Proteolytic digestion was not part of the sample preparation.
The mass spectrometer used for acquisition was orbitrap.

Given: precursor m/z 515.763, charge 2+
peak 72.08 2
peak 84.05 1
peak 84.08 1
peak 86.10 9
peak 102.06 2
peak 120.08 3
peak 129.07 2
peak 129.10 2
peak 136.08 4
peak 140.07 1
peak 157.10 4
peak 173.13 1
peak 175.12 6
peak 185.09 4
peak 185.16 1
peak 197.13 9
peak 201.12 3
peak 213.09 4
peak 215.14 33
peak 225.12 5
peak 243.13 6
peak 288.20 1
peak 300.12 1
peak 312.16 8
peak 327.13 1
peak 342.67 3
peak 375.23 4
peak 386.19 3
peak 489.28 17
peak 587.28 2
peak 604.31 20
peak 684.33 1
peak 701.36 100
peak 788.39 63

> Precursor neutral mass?
1029.511 Da, which is the difference m/z − 1.00728 multiplied by 2.

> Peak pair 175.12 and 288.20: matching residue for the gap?
gap=113.08; residue=leucine or isoleucine (L/I); residue mass=113.08

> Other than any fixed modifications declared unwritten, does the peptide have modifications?
No.

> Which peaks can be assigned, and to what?
175.12  y1
288.20  y2
375.23  y3
489.28  y4
604.31  y5
701.36  y6
788.39  y7
243.13  b2
587.28  y5-NH3
684.33  y6-NH3
342.67  y6-NH3²⁺
225.12  b2-H2O
312.16  b3-H2O
102.06  a1
215.14  a2
157.10  int(SP-CO)
173.13  int(IS-CO)
185.09  int(SP)
201.12  int(IS)
213.09  int(PD)
300.12  int(SPD)
327.13  int(PDN)
84.05  Imm-E-H2O
86.10  Imm-L/I

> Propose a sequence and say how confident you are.
EISPDNSLR
Est. probability: 0.99

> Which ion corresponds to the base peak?
m/z: 701.36 | Ion: y6 | Description: the last 6 residues (PDNSLR), charge 1+

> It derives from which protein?
E3 ubiquitin-protein ligase PDZRN3 (PDZRN3, Q9UPQ7), residues 772 to 780.

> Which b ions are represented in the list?
b2.

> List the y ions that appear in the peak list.
y1, y2, y3, y4, y5, y6 and y7.